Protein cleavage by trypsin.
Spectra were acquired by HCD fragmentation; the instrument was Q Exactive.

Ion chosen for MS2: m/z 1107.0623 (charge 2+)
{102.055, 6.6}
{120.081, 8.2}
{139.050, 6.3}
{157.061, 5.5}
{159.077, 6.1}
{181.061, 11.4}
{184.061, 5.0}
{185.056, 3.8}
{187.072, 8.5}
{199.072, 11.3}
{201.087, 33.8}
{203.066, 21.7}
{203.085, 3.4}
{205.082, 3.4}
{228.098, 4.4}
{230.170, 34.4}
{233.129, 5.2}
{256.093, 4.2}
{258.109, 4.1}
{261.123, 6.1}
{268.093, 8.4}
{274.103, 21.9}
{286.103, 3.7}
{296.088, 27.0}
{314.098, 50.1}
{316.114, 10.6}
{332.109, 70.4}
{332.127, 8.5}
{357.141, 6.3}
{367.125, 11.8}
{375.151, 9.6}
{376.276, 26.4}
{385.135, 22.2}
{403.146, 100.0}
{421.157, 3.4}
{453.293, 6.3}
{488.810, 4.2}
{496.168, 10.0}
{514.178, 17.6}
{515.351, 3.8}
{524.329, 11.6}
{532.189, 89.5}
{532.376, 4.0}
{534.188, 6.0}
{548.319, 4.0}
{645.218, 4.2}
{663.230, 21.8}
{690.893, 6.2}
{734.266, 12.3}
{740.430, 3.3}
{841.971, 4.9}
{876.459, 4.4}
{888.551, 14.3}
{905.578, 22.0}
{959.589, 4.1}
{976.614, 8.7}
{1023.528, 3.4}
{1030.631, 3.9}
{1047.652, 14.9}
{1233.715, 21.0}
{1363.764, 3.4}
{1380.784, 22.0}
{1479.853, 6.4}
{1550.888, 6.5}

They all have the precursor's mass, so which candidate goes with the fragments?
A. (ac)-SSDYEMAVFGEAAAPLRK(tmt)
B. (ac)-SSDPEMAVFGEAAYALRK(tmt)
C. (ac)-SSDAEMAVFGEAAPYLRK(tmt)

Final answer: C, (ac)-SSDAEMAVFGEAAPYLRK(tmt).

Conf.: near certain
Annotated peaks: {"b(4)": 403.146, "b(5)": 532.189, "b(3)": 332.109, "b(3)-H2O": 314.098, "whole tag": 230.170, "int(AE)": 201.087, "y(1)": 376.276, "b(4)-H2O": 385.135, "y(10)": 1380.784, "y(5)": 905.578, "int(SDA)": 274.103, "b(6)": 663.230, "int(SD)": 203.066, "y(9)": 1233.715, "b(5)-H2O": 514.178, "y(7)": 1047.652, "y(5)-NH3": 888.551, "b(7)": 734.266, "b(2)-H2O": 199.072, "int(DAE)": 316.114, "a(4)": 375.151, "y(6)": 976.614, "int(DA)": 187.072, "int(AEM)": 332.127, "Imm-F": 120.081, "a(1)": 102.055, "y(12)": 1550.888, "y(11)": 1479.853, "y(10)++": 690.893, "int(DA-CO)": 159.077, "int(PY)": 261.123, "int(PY-CO)": 233.129, "b(6)-H2O": 645.218, "int(SDA-H2O)": 256.093, "int(GEA)": 258.109, "y(6)-NH3": 959.589, "y(2)": 532.376, "y(7)-NH3": 1030.631, "y(2)-NH3": 515.351, "int(SD-H2O)": 185.056, "y(10)-NH3": 1363.764, "int(MA)": 203.085, "y(11)++": 740.430}